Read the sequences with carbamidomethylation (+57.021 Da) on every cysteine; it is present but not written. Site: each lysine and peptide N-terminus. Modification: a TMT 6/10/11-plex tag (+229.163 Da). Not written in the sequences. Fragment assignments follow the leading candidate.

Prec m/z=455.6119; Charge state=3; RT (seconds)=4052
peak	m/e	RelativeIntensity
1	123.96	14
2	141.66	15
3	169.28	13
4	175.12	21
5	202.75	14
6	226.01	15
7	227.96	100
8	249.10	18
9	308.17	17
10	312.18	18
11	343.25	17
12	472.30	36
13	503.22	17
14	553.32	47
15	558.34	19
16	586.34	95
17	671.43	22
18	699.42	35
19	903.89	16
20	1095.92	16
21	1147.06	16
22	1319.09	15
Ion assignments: 175.12 -> y1 +R, 312.18 -> y2 +H, 553.32 -> y4 +LQ, 343.25 -> b1 +L, 472.30 -> b2 +E, 586.34 -> b3 +N, 699.42 -> b4 +I, 558.34 -> a3, 671.43 -> a4
Possible sequences:
1. LENILLQHR (99%)
Mods: only the fixed ones
Chemical formula: C58[13C]4H106N17[15N]O16
Error: -0.0 ppm
Intensity explained: 52%
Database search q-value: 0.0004
Protein match: Tiggrin (Tig, Q9VMD9)
Neutral mass: 1363.814 Da
Order taken from the database: L6-Q7

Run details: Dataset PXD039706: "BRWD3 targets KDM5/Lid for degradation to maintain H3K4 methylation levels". Derived from Drosophila melanogaster. Digestion protease: trypsin. Mass spectrometer: Orbitrap Fusion. Fragmentation method: HCD.